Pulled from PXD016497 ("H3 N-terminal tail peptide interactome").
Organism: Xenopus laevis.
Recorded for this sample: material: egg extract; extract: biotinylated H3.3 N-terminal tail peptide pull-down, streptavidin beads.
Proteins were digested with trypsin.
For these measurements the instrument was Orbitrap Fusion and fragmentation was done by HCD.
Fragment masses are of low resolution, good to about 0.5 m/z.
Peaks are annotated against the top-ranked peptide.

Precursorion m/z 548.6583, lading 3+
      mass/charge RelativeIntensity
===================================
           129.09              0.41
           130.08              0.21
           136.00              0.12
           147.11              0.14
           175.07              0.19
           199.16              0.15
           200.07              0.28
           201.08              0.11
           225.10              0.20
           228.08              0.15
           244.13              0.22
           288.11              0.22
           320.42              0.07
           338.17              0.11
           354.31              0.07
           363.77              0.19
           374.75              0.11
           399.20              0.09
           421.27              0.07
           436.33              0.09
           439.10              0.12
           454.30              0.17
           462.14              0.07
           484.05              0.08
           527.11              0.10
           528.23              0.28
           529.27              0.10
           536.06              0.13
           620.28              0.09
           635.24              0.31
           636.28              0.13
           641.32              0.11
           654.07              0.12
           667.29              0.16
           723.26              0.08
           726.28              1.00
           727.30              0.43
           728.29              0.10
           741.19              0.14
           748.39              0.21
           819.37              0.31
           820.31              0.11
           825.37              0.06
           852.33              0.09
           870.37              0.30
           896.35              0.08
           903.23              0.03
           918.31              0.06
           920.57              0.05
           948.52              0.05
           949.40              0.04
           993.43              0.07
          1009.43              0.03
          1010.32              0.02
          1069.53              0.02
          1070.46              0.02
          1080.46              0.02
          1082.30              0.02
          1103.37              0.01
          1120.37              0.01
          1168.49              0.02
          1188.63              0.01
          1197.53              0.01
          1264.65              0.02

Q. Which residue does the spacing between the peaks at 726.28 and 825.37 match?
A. Subtraction gives 99.09, which matches the residue mass of valine (V) (99.07).

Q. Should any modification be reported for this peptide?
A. Nope.

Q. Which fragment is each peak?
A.
  175.07 y1
  225.10 b2
  338.17 b3
  363.77 y6 2+
  374.75 b7 2+
  421.27 b4-H2O
  436.33 y12 3+
  439.10 b4
  528.23 y4
  529.27 y4 isotope
  536.06 b5
  635.24 b6
  636.28 b6 isotope
  654.07 y12 2+
  726.28 y6
  727.30 y6 isotope
  748.39 b7
  819.37 b8
  820.31 b8 isotope
  825.37 y7
  896.35 y8
  918.31 b9
  1009.43 y9
  1010.32 y9 isotope

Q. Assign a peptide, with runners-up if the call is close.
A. SHITPVLAVPTPQKR
Posterior probability: 0.99
Not ruled out: -